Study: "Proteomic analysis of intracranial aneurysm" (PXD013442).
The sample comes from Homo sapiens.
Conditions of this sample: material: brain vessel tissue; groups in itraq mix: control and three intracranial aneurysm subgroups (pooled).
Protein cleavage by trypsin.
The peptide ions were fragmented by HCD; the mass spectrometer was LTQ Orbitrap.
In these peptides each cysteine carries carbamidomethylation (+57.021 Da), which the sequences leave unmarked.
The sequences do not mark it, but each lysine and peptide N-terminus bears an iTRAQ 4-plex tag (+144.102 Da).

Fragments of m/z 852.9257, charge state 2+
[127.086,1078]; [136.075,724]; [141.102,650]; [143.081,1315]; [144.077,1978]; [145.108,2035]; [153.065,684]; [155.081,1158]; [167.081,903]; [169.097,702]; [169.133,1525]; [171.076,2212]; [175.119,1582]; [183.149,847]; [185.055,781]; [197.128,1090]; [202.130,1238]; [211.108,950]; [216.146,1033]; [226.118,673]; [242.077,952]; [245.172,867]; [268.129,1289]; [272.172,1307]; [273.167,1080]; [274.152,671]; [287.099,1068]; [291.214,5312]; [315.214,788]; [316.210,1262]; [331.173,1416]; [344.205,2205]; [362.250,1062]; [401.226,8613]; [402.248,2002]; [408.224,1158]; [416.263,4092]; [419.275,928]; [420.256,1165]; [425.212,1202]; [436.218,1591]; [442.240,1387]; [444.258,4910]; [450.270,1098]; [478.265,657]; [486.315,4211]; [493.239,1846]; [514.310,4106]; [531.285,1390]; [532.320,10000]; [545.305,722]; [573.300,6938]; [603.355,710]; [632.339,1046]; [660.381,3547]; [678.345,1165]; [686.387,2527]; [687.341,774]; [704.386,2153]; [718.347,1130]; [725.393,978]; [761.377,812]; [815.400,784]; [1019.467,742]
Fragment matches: 145.108: cleaved tag; 274.152: b1; 291.214: y1; 331.173: b2; 402.248: y2-H2O; 416.263: a3; 420.256: y2; 444.258: b3; 531.285: y3-H2O; 545.305: a4; 573.300: b4; 678.345: y4; 686.387: b5; 1019.467: y7
ID: EGLELPEDEEEK
ID confidence: 99%
Molecular formula: C67[13C]6H117N15[15N]2O29 | Calculated mass: 1703.8345 Da | Backbone bonds with an ion: 8 of 11 | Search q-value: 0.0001 | Neutral mass: 1703.837 Da | Residues whose order the peaks leave open: P6-D8